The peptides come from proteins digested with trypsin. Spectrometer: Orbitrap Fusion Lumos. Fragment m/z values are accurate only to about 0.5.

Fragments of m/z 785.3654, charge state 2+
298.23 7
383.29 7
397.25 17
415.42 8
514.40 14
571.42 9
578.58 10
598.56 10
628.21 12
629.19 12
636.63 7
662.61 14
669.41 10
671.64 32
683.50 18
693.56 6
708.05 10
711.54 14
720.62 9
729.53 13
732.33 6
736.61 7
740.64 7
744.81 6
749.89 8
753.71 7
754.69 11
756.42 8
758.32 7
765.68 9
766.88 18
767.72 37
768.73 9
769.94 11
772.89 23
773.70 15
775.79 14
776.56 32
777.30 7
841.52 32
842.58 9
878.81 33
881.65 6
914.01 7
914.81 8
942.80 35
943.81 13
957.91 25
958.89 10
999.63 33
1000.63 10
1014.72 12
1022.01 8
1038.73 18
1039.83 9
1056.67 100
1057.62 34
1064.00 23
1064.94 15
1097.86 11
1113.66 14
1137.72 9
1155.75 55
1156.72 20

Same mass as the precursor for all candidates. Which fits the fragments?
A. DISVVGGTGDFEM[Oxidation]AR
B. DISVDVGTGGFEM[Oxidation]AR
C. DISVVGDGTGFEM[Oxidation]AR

A = DISVVGGTGDFEM[Oxidation]AR. Matched b and y ions per candidate: 13 for A, 7 for B and 10 for C.

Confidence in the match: very strong, 99%
Peak assignments: y10+ (1056.67), y11+ (1155.75), y8+ (942.80), y10+ isotope (1057.62), y9+ (999.63), y7+ (841.52), precursor-H2O++ (776.56), y13++ (671.64), y11+ isotope (1156.72), b8-H2O+ (711.54), b5+ (514.40), y8+ isotope (943.81), b8+ (729.53), y12++ (628.21), y9+ isotope (1000.63), y11++ (578.58), y5+ (669.41), y11-H2O+ (1137.72), b6+ (571.42), y7+ isotope (842.58), b4+ (415.42), b3-H2O+ (298.23)